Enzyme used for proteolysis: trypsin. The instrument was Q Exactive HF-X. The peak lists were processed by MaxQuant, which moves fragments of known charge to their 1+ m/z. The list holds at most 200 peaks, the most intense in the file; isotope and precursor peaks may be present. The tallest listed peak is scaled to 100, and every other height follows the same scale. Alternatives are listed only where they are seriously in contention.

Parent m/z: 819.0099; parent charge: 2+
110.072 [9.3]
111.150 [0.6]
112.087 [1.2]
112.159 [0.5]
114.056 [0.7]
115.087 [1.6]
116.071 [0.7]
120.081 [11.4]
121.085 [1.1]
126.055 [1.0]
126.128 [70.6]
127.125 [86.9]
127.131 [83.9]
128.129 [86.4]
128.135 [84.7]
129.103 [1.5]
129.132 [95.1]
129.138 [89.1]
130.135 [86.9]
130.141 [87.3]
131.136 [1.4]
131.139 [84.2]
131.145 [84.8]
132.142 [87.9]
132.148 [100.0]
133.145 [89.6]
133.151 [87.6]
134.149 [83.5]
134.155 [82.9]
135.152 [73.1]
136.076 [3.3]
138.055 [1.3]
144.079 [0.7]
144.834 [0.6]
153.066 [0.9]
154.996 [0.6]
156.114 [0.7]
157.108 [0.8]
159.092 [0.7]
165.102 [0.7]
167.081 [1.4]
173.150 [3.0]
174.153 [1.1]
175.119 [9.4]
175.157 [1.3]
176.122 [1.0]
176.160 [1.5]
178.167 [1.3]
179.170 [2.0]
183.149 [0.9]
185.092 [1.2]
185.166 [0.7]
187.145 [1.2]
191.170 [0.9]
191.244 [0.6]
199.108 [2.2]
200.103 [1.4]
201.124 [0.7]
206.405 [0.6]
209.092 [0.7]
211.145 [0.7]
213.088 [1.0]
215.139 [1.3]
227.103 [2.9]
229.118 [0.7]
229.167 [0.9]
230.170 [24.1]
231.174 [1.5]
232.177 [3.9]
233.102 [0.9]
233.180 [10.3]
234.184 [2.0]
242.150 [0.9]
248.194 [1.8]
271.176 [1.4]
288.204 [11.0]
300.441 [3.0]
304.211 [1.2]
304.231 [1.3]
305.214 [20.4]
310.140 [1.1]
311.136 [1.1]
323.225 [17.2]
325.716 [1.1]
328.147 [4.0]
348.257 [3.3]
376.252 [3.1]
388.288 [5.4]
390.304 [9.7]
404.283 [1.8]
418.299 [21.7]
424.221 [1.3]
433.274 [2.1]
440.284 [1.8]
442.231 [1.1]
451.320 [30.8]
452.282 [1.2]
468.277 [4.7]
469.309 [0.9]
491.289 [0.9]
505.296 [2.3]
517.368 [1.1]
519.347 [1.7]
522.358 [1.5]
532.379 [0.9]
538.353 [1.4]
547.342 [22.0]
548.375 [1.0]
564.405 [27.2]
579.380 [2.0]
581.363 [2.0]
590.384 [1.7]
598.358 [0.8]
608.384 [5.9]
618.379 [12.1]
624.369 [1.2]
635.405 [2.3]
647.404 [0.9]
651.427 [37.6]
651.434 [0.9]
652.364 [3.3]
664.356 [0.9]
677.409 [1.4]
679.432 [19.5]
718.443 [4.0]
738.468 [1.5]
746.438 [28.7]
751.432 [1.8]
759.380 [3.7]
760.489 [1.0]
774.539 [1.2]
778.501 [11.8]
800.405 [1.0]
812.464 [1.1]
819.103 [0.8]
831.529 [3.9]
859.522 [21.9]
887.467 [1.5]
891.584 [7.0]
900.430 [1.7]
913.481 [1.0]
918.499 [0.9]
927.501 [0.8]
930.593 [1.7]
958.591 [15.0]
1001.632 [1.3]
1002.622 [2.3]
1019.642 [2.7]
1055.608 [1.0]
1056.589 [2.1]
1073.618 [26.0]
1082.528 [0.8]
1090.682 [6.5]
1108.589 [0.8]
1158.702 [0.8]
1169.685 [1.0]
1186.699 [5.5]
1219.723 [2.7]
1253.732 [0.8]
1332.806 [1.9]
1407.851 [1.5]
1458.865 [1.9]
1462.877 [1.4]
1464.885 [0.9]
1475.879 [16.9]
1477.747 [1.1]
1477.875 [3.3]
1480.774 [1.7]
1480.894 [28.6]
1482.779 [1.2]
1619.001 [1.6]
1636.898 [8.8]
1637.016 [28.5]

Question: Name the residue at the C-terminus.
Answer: Lysine, written K.

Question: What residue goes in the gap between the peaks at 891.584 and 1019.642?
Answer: That is a gap of 128.058, so it matches glutamine (Q) (residue mass 128.059).

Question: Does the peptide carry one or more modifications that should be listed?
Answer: Yes. Present: a TMTpro tag on the N-terminus and a TMTpro tag on K9.

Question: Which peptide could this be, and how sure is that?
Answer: [TMTpro]-LEAQLVDLK[TMTpro] (prob. 0.99)

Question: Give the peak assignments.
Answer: 132.148 -> tag reporter; 129.132 -> tag reporter; 133.145 -> tag reporter; 129.138 -> tag reporter; 132.142 -> tag reporter; 133.151 -> tag reporter; 130.141 -> tag reporter; 127.125 -> tag reporter; 130.135 -> tag reporter; 128.129 -> tag reporter; 131.145 -> tag reporter; 128.135 -> tag reporter; 131.139 -> tag reporter; 127.131 -> tag reporter; 134.149 -> tag reporter; 134.155 -> tag reporter; 135.152 -> tag reporter; 126.128 -> tag reporter; 451.320 -> y1; 746.438 -> b4; 1637.016 -> prec; 564.405 -> y2; 1073.618 -> b7; 547.342 -> b2; 859.522 -> b5; 418.299 -> b1; 305.214 -> intact tag; 679.432 -> y3; 958.591 -> b6; 618.379 -> b3; 778.501 -> y4; 390.304 -> a1; 891.584 -> y5; 1090.682 -> y7; 1186.699 -> b8; 718.443 -> a4; 831.529 -> a5; 1019.642 -> y6; 1219.723 -> y8; 1002.622 -> y6-NH3; 1056.589 -> b7-NH3; 519.347 -> a2; 930.593 -> a6; 590.384 -> a3; 131.136 -> tag reporter; 200.103 -> int. AQ; 1001.632 -> y6-H2O; 442.231 -> int. EAQL; 760.489 -> y4-H2O; 1055.608 -> b7-H2O; 1169.685 -> b8-NH3; 242.150 -> int. QL; 1158.702 -> a8; 229.118 -> int. DL; 201.124 -> int. DL-CO

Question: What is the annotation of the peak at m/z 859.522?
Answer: The ion b5 gives the peak at m/z 859.522; it corresponds to the first 5 residues (LEAQL), charge 1+.